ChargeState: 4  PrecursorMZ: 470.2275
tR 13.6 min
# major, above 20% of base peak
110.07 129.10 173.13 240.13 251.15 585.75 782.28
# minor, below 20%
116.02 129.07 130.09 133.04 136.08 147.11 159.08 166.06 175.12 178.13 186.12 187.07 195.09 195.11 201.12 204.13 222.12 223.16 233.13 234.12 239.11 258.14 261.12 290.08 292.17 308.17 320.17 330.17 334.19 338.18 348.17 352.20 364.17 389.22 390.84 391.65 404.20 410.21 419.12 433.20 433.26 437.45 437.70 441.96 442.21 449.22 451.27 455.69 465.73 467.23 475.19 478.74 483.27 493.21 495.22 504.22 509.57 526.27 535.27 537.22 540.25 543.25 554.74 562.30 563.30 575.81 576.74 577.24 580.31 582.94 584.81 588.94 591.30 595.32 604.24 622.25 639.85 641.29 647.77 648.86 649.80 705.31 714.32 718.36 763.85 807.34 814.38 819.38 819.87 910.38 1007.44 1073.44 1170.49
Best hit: IHTVEKPYKC[Carbamidomethyl]EEC[Carbamidomethyl]GK (high, 99%)
Formula: C80H128N22O26S2
Calculated monoisotopic mass: 1876.8812 Da
Error: -0.1 ppm
Explained intensity: 79%
Bonds covered: 14 of 14
Neutral mass: 1876.881 Da
Fragment annotation:
- 147.11: y1
- 204.13: y2
- 364.17: y3
- 493.21: y4
- 622.25: y5
- 782.28: y6
- 391.65: y6^2+
- 910.38: y7
- 455.69: y7^2+
- 1073.44: y8
- 537.22: y8^2+
- 1170.49: y9
- 585.75: y9^2+
- 390.84: y9^3+
- 649.80: y10^2+
- 714.32: y11^2+
- 763.85: y12^2+
- 509.57: y12^3+
- 814.38: y13^2+
- 543.25: y13^3+
- 588.94: y14^3+
- 441.96: y14^4+
- 251.15: b2
- 352.20: b3
- 451.27: b4
- 580.31: b5
- 129.10: y1-H2O
- 130.09: y1-NH3
- 186.12: y2-H2O
- 475.19: y4-H2O
- 604.24: y5-H2O
- 576.74: y9-H2O^2+
- 577.24: y9-NH3^2+
- 641.29: y10-NH3^2+
- 705.31: y11-H2O^2+
- 334.19: b3-H2O
- 433.26: b4-H2O
- 562.30: b5-H2O
- 223.16: a2
- 465.73: precursor-H2O^4+
- 173.13: int. TV-CO
- 201.12: int. TV
- 233.13: int. PY-CO
- 239.11: int. HT
- 240.13: int. EK-H2O
- 258.14: int. EK
- 261.12: int. PY
- 290.08: int. C[Carbamidomethyl]E
- 292.17: int. YK
- 320.17: int. HTV-H2O
- 330.17: int. TVE
- 338.18: int. HTV
- 389.22: int. KPY
- 419.12: int. C[Carbamidomethyl]EE
- 467.23: int. HTVE
- 110.07: imm. H
- 133.04: imm. C(cam)
- 136.08: imm. Y
- 442.21: y14^4+ iso1

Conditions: Experimental condition: run type: standard. Fragmentation method: HCD. No biological sample was used; the peptides were synthesised.